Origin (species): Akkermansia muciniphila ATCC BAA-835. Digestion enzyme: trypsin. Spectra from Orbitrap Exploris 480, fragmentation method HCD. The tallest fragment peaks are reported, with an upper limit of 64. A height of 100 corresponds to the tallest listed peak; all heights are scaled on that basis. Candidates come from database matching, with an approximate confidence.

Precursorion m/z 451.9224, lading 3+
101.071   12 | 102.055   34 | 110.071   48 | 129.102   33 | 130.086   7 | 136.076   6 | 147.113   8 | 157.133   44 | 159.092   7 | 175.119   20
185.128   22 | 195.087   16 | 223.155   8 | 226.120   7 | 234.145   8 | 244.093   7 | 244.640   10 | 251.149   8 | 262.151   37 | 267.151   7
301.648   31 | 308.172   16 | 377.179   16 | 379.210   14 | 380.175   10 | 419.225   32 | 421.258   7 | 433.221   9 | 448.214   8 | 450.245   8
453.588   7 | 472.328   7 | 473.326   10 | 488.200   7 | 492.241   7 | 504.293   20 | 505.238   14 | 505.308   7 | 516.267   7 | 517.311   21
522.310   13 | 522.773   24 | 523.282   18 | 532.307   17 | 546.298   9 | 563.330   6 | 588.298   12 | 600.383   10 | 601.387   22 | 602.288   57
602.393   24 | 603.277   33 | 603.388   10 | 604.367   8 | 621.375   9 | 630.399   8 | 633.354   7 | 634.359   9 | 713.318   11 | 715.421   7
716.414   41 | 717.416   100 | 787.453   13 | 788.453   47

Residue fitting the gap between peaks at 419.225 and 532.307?
Gap 113.082: leucine or isoleucine (L/I), residue mass 113.084.

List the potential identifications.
{"QIHALASTIGQSK": "high"}

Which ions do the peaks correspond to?
101.071 [a1], 110.071 [immonium H], 129.102 [y1-H2O], 130.086 [y1-NH3], 147.113 [y1], 234.145 [y2], 379.210 [b3], 419.225 [y4], 433.221 [b4-NH3], 450.245 [b4], 532.307 [y5], 546.298 [b5-NH3], 563.330 [b5], 633.354 [y6]
Further peaks fit a co-eluting peptide: GHLLTVEPQDSR [z=3] - 175.119 [y1], 195.087 [b2], 262.151 [y2], 308.172 [b3], 377.179 [y3], 421.258 [b4], 505.238 [y4], 602.288 [y5], 621.375 [b6]